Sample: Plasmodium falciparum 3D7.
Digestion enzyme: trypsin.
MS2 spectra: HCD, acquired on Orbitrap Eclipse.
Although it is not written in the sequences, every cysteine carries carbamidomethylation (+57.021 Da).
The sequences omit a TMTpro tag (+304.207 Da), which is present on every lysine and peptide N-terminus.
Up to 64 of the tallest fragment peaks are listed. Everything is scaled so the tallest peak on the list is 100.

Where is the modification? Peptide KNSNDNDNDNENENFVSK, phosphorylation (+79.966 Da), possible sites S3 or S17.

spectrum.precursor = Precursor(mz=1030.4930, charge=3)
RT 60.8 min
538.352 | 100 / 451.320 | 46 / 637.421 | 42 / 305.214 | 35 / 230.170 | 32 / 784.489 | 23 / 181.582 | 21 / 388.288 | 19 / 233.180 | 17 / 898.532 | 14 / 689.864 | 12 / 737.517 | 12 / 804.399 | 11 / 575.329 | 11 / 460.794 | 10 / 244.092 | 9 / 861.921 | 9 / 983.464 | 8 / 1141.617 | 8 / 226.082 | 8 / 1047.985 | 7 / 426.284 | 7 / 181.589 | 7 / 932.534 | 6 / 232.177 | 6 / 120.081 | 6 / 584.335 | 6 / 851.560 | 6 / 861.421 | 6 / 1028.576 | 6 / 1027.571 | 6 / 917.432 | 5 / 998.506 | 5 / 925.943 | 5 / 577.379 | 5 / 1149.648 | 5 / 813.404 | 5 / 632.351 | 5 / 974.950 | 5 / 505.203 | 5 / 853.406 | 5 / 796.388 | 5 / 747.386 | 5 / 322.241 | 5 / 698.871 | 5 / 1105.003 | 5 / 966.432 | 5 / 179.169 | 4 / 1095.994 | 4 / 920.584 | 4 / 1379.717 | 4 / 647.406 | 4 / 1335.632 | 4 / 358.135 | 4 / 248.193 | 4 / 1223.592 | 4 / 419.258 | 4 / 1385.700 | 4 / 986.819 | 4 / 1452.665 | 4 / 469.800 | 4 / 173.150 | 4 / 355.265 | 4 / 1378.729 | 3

For y2 at 538.352, y3 at 637.421 and y4 at 784.489, S3 gives a match and placement on S17 gives none. S3 bears the modification, and the peptide is KNS(ph)NDNDNDNENENFVSK.

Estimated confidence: 99%
Annotation:
| m/z | ion |
|---|---|
| 120.081 | Imm-F |
| 226.082 | internal NE-18 |
| 244.092 | internal NE |
| 305.214 | tag ion |
| 358.135 | internal NEN |
| 426.284 | b2^2+ |
| 451.320 | y1 |
| 460.794 | b3-98^2+ |
| 505.203 | internal NENF |
| 538.352 | y2 |
| 575.329 | b5-98^2+ |
| 632.351 | b6-98^2+ |
| 637.421 | y3 |
| 689.864 | b7-98^2+ |
| 737.517 | b1 |
| 784.489 | y4 |
| 804.399 | b9-98^2+ |
| 851.560 | b2 |
| 861.421 | b10-98^2+ |
| 861.921 | b10-98^2+ isotope |
| 898.532 | y5 |
| 920.584 | b3-98 |
| 925.943 | b11-98^2+ |
| 1027.571 | y6 |
| 1028.576 | y6 isotope |
| 1141.617 | y7 |
| 1149.648 | b5-98 |
| 1378.729 | b7-98 |